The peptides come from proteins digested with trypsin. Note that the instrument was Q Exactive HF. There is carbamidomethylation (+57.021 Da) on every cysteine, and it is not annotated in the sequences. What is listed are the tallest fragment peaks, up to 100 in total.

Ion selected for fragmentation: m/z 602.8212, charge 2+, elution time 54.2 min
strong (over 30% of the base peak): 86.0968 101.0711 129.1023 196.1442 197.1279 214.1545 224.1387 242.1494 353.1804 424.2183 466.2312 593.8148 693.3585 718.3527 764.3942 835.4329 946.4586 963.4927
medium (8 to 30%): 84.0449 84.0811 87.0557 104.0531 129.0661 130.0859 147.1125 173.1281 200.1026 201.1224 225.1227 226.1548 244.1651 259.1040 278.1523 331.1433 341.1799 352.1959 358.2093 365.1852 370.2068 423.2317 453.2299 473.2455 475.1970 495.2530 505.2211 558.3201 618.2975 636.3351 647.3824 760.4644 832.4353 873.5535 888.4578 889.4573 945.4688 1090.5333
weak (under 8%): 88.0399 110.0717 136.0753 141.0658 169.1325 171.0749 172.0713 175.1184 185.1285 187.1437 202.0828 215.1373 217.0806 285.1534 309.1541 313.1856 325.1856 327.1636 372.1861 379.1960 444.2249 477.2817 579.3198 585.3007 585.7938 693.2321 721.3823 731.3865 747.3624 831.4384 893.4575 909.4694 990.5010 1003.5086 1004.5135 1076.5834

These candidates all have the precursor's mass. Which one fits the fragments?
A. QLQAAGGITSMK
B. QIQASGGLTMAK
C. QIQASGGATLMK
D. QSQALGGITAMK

A fits best. Matched fragment ions of the b and y series: 13 for A, 8 for B, 9 for C and 4 for D.

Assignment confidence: very high
Fragment matches: 84.0449: Q-NH3 immonium, 84.0811: K-NH3 immonium, 86.0968: L/I immonium, 101.0711: a1, 104.0531: M immonium, 129.0661: AG internal, 129.1023: y1-H2O, 130.0859: y1-NH3, 147.1125: y1, 187.1437: IT-CO internal, 197.1279: IT-H2O internal, 200.1026: QA internal, 214.1545: a2, 215.1373: IT internal, 224.1387: b2-H2O, 225.1227: b2-NH3, 242.1494: b2, 278.1523: y2, 313.1856: LQA internal, 352.1959: b3-H2O, 353.1804: b3-NH3, 365.1852: y3, 370.2068: b3, 423.2317: b4-H2O, 424.2183: b4-NH3, 466.2312: y4, 473.2455: y10-H2O++, 495.2530: b5-NH3, 579.3198: y5, 593.8148: precursor-H2O++, 636.3351: y6, 693.3585: y7, 747.3624: y8-NH3, 764.3942: y8, 835.4329: y9, 909.4694: b10-H2O, 946.4586: y10-NH3, 963.4927: y10, 1076.5834: y11
Probable second peptide in the scan: LSNGICSLNPK (2+), giving 201.1224: b2, 244.1651: y2, 358.2093: y3, 372.1861: b4, 558.3201: y5, 718.3527: y6, 831.4384: y7, 888.4578: y8